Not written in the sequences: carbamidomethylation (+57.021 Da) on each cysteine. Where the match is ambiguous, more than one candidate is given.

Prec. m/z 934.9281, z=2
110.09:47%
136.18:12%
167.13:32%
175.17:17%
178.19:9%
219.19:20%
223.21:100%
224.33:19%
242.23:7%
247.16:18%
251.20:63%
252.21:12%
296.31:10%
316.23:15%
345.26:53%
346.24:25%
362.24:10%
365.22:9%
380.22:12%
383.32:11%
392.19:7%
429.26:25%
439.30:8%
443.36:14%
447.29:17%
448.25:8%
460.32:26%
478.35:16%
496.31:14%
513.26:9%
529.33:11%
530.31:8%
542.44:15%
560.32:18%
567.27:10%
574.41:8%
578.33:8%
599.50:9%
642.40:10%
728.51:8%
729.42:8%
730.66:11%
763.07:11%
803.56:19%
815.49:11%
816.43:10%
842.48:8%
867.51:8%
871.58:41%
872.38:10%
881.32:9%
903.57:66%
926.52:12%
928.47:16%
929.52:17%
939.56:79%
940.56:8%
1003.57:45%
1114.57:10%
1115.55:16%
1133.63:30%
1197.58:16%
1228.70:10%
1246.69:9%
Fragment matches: 175.17 (y1 +R), 439.30 (y3 +TY), 728.51 (y5 +CE), 815.49 (y6 +S), 928.47 (y7 +I), 1114.57 (y9 +SV), 251.20 (b2 +HI), 513.26 (b4 +M(ox)D), 642.40 (b5 +E), 842.48 (b7 +LS), 380.22 (b3-H2O), 223.21 (a2), 136.18 (Imm-Y)
Proposed peptides:
  HIM(ox)DELSVISCETYR - firm
Molecular formula: C78H125N21O28S2 | Calculated mass: 1867.8444 Da | Precursor mass error: -1.5 ppm | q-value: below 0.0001 | Precursor neutral mass: 1867.842 Da | Order not shown by the fragments: H1-I2, M3-D4, C11-E12, T13-Y14

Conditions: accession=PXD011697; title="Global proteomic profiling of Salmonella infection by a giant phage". The sample: organism: Salmonella enterica serovar Typhimurium; material: cells; medium: M9CA medium with glucose. Proteins were cut into peptides with trypsin. The instrument used was Orbitrap Fusion Lumos. Fragment masses are of low resolution, good to about 0.5 m/z.